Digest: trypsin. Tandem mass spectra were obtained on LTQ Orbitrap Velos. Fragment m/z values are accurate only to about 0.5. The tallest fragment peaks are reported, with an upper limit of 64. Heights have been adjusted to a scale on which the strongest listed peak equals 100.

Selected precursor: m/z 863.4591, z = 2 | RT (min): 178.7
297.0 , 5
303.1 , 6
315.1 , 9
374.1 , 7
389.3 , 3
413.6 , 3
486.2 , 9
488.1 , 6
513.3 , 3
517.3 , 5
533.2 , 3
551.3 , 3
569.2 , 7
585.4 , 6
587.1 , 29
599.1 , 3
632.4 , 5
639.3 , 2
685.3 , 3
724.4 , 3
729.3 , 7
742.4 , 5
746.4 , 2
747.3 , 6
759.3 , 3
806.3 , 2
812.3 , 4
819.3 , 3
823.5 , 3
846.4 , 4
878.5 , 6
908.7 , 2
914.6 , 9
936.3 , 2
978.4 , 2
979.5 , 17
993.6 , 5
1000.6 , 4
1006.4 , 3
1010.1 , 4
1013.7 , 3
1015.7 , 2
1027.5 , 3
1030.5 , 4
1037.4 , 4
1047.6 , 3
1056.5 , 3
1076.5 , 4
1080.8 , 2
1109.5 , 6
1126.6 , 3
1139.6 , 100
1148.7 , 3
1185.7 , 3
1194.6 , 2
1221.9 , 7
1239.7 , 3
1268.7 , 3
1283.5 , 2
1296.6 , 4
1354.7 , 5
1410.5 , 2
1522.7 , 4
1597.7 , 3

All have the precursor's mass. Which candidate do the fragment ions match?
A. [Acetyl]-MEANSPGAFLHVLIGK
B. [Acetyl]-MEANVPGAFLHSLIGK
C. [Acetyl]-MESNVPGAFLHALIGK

[Acetyl]-MEANVPGAFLHSLIGK (B). Totals of matched b and y ions: 7 for A, 10 for B and 4 for C.

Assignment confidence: 99%
Marked peaks: 517.3 [y5] | 914.6 [y8] | 1139.6 [y11] | 303.1 [b2] | 374.1 [b3] | 488.1 [b4] | 587.1 [b5] | 812.3 [b8] | 1296.6 [b12] | 1522.7 [b14] | 569.2 [b5-H2O] | 724.4 [b7-NH3]